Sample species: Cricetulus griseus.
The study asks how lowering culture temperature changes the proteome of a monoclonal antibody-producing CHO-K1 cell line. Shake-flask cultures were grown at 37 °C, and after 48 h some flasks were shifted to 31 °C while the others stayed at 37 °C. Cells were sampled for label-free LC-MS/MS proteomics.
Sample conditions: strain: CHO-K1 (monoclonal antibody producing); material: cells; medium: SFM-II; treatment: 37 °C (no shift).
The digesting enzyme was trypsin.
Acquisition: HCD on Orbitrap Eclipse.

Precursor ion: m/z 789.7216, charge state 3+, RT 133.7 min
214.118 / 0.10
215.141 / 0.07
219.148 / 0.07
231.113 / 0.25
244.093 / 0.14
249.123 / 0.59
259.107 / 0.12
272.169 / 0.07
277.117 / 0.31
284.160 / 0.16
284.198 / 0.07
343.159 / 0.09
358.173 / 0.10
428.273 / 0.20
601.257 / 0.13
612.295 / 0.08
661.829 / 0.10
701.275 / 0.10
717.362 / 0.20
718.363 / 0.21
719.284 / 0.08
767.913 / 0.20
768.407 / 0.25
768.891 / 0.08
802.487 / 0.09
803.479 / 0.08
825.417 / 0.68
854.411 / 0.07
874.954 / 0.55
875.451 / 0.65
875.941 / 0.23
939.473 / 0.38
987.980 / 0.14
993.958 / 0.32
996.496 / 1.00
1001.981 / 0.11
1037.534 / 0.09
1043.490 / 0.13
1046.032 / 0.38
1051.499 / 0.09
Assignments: 272.169 y2, 428.273 y3, 717.362 y6, 612.295 y10^2+, 661.829 y11^2+, 825.417 y14^2+, 874.954 y15^2+, 939.473 y16^2+, 996.496 y17^2+, 1046.032 y18^2+, 277.117 b2, 987.980 y17-17^2+, 259.107 b2-18, 358.173 b3-18, 601.257 b5-18, 249.123 a2, 214.118 internal VN, 244.093 internal NE, 343.159 internal VNE, 875.451 y15^2+ isotope
Rank 1: EFVNEVDVLVFMLDSSDRPR - 99%
Error: -6.2 ppm
Matched intensity: 68%
Cleavages seen: 10 of 19
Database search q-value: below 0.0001
Order not shown by the fragments: E1-F2, D7-L9, F11-D14, S15-D17, P19-R20